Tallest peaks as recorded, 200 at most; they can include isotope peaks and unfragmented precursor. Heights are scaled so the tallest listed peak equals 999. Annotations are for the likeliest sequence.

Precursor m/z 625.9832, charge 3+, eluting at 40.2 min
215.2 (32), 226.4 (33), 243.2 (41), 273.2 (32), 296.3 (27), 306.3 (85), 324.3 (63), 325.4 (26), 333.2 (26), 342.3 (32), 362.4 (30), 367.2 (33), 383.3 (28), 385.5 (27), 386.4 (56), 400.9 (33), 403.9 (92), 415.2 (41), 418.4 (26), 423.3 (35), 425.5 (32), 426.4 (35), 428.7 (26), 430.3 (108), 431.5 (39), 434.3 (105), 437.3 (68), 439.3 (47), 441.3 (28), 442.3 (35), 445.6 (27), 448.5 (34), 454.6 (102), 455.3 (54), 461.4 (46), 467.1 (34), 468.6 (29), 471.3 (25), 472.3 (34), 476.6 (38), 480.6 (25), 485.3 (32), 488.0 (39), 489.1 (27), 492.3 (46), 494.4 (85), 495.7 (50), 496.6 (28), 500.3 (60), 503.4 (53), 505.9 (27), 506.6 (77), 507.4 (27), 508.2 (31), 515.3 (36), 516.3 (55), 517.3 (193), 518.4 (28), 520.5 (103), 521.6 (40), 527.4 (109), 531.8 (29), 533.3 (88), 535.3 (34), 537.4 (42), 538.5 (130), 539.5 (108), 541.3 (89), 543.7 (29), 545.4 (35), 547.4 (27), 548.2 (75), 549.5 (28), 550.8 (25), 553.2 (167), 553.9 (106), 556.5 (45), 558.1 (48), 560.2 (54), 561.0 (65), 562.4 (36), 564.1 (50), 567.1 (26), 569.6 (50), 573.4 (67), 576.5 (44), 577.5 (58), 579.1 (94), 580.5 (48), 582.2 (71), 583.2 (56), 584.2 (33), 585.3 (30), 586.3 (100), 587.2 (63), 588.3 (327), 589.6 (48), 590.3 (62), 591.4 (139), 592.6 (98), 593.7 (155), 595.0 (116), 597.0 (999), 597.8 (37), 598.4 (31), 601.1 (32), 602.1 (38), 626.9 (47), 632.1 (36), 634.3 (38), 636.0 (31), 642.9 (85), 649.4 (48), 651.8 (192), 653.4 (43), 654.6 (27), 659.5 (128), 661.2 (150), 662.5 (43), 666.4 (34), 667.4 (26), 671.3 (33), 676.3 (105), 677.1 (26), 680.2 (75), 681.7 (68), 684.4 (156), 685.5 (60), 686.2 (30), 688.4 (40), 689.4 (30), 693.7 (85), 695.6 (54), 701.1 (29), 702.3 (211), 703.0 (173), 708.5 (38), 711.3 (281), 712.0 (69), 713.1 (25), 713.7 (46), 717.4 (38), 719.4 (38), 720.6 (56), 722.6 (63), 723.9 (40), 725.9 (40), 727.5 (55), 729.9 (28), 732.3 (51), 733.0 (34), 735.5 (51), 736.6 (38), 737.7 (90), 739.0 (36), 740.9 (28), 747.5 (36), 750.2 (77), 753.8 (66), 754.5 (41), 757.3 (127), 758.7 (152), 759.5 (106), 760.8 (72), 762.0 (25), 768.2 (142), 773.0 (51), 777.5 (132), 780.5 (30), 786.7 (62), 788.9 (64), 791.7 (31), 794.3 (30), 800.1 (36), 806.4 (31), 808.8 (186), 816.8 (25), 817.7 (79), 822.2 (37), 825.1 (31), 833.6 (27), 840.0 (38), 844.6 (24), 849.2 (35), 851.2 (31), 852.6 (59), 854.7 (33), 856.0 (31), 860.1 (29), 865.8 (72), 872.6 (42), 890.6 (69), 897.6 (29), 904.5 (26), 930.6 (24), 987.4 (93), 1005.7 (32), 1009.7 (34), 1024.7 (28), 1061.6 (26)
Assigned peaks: y3+ = 333.2; y4+ = 430.3; y5+ = 517.3; y6+ = 588.3; y7+ = 659.5; y8+ = 806.4; y8++ = 403.9; y11++ = 553.2; y12++ = 597.0; y13++ = 661.2; y14++ = 711.3; y15++ = 768.2; b4+ = 455.3; b6+ = 684.4; y4+ isotope = 431.5; y5+ isotope = 518.4; b6+ isotope = 685.5
Ranked matches:
1. EIVLTQSPTTM[+15.9949]AASPGEK	confident, 99%
Modifications: oxidation on M11 | Mass error: -0.9 ppm | Share of listed intensity explained: 23% | Bonds covered: 11 of 17 | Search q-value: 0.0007 | Measured neutral mass: 1874.928 Da

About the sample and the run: Species listed for the study: Mus musculus and Rattus norvegicus. Conditions of this sample: material: brain membrane fraction; treatment: affinity purification with anti-GRM4; method: Orbitrap Elite, CID top10. Protease: trypsin. Tandem mass spectra were obtained by CID. Fragment masses are of low resolution, good to about 0.5 m/z.